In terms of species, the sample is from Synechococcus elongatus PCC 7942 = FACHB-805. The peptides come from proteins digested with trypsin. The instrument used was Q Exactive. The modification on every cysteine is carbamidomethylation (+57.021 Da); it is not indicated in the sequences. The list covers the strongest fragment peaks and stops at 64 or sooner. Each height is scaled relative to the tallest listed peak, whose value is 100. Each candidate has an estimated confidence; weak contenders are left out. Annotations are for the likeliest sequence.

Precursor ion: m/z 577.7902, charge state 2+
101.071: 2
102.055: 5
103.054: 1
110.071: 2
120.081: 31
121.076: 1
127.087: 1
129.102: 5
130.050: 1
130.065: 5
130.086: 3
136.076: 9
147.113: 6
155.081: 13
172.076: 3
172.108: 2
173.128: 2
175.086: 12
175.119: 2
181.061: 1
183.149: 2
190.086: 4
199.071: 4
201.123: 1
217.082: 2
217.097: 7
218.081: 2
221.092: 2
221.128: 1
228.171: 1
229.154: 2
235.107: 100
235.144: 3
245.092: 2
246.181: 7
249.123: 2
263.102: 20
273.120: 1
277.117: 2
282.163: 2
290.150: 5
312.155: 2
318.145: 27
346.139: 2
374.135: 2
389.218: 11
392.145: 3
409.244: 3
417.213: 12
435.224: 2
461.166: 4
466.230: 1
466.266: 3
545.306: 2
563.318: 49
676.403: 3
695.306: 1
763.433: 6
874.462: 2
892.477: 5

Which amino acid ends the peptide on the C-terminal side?
K (lysine).

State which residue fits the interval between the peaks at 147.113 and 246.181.
The match is valine (V): gap 99.068, residue mass 99.068.

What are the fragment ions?
y1 (147.113) | y2 (246.181) | y3 (409.244) | y4 (466.266) | y5 (563.318) | y5++ (282.163) | y6 (676.403) | y7 (763.433) | y8 (892.477) | b2 (263.102) | b3 (392.145) | y1-H2O (129.102) | y1-NH3 (130.086) | y2-H2O (228.171) | y2-NH3 (229.154) | y8-H2O (874.462) | b2-H2O (245.092) | b3-H2O (374.135) | b4-H2O (461.166) | a2 (235.107) | int(PG-CO) (127.087) | int(PG) (155.081) | int(SI-CO) (173.128) | int(ES-H2O) (199.071) | int(SI) (201.123) | int(ES) (217.082) | int(GY) (221.092) | int(FE-CO) (249.123) | int(FE) (277.117) | int(PGY) (318.145) | int(PGYV) (417.213) | imm(E) (102.055) | imm(F) (120.081) | imm(Y) (136.076)

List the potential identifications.
DFESIPGYVK
Assignment confidence: 0.99

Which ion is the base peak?
The ion a2 gives the peak at m/z 235.107; it corresponds to the first 2 residues (DF), charge 1+, minus CO.

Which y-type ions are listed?
y1, y2, y3, y4, y5, y6, y7 and y8.